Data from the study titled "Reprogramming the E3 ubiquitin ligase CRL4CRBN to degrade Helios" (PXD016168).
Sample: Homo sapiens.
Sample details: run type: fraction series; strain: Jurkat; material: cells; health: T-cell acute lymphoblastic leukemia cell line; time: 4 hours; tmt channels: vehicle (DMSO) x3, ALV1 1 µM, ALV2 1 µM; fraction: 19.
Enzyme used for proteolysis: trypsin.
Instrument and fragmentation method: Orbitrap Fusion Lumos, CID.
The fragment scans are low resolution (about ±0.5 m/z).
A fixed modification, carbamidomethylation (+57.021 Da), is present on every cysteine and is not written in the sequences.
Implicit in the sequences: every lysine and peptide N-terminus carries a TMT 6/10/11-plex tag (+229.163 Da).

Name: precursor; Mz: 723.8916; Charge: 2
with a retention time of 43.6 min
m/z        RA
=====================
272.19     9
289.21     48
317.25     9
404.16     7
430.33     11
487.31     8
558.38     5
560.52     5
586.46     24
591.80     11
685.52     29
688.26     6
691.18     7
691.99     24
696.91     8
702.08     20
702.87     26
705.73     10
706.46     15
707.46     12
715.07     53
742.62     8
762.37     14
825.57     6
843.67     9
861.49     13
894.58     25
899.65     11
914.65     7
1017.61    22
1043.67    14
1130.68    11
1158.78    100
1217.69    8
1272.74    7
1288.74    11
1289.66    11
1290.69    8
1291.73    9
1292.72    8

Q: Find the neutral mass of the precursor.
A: 1445.769 Da, found by subtracting 1.00728 from the m/z and multiplying the difference by 2.

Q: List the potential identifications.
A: SIGVVGTAEDNR
Reliability: confident
Next best: none in contention

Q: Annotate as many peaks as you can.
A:
y_2-17 272.19
y_2 289.21
b_1 317.25
y_3 404.16
b_2 430.33
b_3 487.31
a_4 558.38
b_4 586.46
b_5 685.52
y_6-17 688.26
prec-18^2+ 715.07
b_6 742.62
y_7 762.37
b_7-18 825.57
b_7 843.67
y_8 861.49
b_8 914.65
y_10 1017.61
b_9 1043.67
y_11 1130.68
b_10 1158.78
b_11 1272.74

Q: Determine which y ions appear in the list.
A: y2, y3, y7, y8, y10 and y11.

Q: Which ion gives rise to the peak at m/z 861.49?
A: Peak at m/z 861.49, assigned y_8: the last 8 residues (VGTAEDNR), charge 1+.

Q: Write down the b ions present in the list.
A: b1, b2, b3, b4, b5, b6, b7, b8, b9, b10 and b11.